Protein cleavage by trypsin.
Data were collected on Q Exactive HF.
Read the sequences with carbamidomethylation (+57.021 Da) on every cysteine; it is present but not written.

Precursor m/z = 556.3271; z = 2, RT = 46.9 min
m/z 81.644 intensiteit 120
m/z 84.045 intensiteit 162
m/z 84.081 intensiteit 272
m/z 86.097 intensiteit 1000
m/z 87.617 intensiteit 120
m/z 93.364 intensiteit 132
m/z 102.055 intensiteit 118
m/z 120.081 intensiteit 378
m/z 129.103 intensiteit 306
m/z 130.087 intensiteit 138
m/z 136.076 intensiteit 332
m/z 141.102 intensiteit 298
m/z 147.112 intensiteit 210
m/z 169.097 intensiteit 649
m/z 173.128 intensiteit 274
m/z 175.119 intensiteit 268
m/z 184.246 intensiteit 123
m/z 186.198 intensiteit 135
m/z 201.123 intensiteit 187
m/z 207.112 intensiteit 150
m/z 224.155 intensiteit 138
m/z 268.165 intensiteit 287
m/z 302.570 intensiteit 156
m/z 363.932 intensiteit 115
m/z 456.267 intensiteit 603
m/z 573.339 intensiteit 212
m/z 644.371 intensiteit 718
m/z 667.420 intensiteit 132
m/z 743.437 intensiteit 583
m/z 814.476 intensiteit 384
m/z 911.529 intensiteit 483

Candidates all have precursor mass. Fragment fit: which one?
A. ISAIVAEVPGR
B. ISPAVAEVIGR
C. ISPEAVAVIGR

ISPAVAEVIGR, choice B.

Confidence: 99%
Ion assignments:
m/z 175.119: y1+
m/z 573.339: y5+
m/z 644.371: y6+
m/z 743.437: y7+
m/z 814.476: y8+
m/z 911.529: y9+
m/z 456.267: y9++
m/z 201.123: b2+
m/z 173.128: a2+
m/z 141.102: internal-PA-CO
m/z 169.097: internal-PA
m/z 268.165: internal-PAV
m/z 84.045: imm(E-H2O)
m/z 86.097: imm(L/I)
m/z 102.055: imm(E)